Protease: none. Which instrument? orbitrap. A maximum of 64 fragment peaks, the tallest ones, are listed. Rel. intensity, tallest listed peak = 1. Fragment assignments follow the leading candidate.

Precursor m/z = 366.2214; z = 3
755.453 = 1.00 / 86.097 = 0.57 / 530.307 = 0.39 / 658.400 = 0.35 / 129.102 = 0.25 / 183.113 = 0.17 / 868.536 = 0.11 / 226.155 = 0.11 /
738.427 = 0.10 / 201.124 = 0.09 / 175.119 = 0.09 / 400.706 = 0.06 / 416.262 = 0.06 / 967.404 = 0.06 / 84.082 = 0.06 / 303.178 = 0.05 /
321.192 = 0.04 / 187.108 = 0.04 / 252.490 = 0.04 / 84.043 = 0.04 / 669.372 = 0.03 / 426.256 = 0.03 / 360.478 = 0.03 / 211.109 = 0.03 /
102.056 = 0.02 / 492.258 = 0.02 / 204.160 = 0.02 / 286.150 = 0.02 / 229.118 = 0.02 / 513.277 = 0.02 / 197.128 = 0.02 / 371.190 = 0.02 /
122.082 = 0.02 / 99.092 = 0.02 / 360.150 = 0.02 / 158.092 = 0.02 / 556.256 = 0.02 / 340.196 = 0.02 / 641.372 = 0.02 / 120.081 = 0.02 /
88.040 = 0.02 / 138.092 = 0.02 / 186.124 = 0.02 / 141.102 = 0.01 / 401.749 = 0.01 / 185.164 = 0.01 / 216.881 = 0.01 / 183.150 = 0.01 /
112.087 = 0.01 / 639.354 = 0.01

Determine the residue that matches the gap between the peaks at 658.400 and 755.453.
The gap equals 97.053 and corresponds to proline (P), which has a residue mass of 97.053.

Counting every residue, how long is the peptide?
It has 9 residues.

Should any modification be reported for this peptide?
Nope.

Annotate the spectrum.
175.12 is y1, 303.18 is y2, 416.26 is y3, 530.31 is y4, 658.40 is y5, 755.45 is y6, 252.49 is y6+++, 868.54 is y7, 229.12 is b2, 158.09 is y1-NH3, 286.15 is y2-NH3, 513.28 is y4-NH3, 641.37 is y5-NH3, 321.19 is y5-NH3++, 738.43 is y6-NH3, 426.26 is y7-NH3++, 211.11 is b2-H2O, 102.06 is a1, 201.12 is a2, 226.16 is int(PK), 340.20 is int(PKN), 84.08 is immonium K-NH3, 86.10 is immonium L/I, 112.09 is immonium R-NH3

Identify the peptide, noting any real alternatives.
EVLPKNIQR
Conf.: 0.99